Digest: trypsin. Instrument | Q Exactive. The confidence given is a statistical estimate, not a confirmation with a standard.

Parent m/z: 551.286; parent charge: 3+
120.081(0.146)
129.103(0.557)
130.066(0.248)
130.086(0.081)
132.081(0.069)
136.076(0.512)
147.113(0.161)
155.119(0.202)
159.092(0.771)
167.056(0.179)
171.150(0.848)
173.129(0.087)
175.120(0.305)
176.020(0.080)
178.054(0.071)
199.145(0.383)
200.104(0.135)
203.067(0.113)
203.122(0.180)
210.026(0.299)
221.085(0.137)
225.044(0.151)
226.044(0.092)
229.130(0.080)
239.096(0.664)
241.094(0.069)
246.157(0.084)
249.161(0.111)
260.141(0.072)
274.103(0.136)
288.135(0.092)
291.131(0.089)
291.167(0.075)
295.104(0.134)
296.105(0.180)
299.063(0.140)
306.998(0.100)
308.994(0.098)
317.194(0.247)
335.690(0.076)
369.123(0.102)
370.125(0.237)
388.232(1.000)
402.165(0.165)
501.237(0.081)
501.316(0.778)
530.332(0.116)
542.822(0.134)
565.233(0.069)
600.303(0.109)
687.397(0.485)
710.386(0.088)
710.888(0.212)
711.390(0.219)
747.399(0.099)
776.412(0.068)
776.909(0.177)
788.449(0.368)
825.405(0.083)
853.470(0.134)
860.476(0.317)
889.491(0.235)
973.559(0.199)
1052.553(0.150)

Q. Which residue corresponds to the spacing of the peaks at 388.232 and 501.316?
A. Observed difference: 113.084. Matching residue: leucine or isoleucine (L/I). Residue mass: 113.084.

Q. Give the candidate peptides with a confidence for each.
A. VVSDAQYTTWLAAAR
Reliability: 0.99

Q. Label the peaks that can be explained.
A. y1 = 175.120, y2 = 246.157, y3 = 317.194, y4 = 388.232, y5 = 501.316, y6 = 687.397, y7 = 788.449, y8 = 889.491, y9 = 1052.553, b2 = 199.145, b6 = 600.303, y2-NH3 = 229.130, y6-NH3^2+ = 335.690, a2 = 171.150, AQ internal = 200.104, SD internal = 203.067, TW-CO internal = 260.141, SDA internal = 274.103, TW internal = 288.135, SDAQ internal = 402.165, immonium Y = 136.076, immonium W = 159.092

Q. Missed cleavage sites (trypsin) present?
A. No site was missed.

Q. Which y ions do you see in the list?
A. y1, y2, y3, y4, y5, y6, y7, y8 and y9.

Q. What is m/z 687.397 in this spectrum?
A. The ion at m/z 687.397 is y6, corresponding to the last 6 residues (WLAAAR), charge 1+.

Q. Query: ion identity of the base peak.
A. At m/z 388.232: y4, corresponding to the last 4 residues (AAAR), charge 1+.